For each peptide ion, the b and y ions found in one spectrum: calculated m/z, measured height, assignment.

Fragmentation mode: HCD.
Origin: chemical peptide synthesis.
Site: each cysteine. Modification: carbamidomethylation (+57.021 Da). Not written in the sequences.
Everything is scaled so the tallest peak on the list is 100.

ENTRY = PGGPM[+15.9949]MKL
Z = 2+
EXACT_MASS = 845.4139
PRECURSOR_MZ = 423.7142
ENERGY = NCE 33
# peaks
132.1019|28.1 = y1;155.0815|51.2 = b2;212.1030|48.8 = b3;260.1969|51.2 = y2;309.1557|19.5 = b4;318.1664|8.5 = y5++;358.1669|2.4 = b7++;391.2374|18.3 = y3
456.1911|79.2 = b5;538.2728|7.3 = y4;587.2316|34.2 = b6;635.3255|20.7 = y5;692.3470|19.5 = y6;715.3266|8.5 = b7;749.3685|100.0 = y7

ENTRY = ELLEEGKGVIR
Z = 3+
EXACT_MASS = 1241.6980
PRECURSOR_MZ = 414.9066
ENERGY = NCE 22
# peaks
175.1190|2.0 = y1;243.1339|12.0 = b2;286.6976|1.0 = y5++;288.2030|4.0 = y2;315.2083|16.0 = y6++;379.7296|40.0 = y7++;444.2509|94.0 = y8++;500.7929|100.0 = y9++
557.3350|4.0 = y10++;629.4093|3.0 = y6;758.4519|2.0 = y7

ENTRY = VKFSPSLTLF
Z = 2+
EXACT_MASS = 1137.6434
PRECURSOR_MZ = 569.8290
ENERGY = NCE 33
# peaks
166.0863|100.0 = y1;228.1707|14.0 = b2;279.1703|38.0 = y2;280.1656|11.0 = b5++;375.2391|5.0 = b3;380.2180|3.0 = y3;430.7475|11.0 = b8++;462.2711|10.0 = b4
646.3559|15.0 = b6;677.3868|13.0 = y6;759.4399|26.0 = b7;860.4876|51.0 = b8;973.5717|19.0 = b9;1039.5823|3.0 = y9

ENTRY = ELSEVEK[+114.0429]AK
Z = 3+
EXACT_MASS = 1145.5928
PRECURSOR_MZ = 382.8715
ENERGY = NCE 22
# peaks
147.1128|16.0 = y1;218.1499|40.0 = y2;230.6475|11.0 = y3++;243.1339|11.0 = b2;295.1689|12.0 = y4++;330.1660|2.0 = b3;344.7030|57.0 = y5++;409.2243|7.0 = y6++
452.7404|95.0 = y7++;459.2086|16.0 = b4;460.2878|87.0 = y3;465.2324|1.0 = b7++;509.2824|4.0 = y8++;558.2770|8.0 = b5;589.3304|100.0 = y4;687.3196|4.0 = b6
688.3988|94.0 = y5;817.4414|3.0 = y6;904.4734|2.0 = y7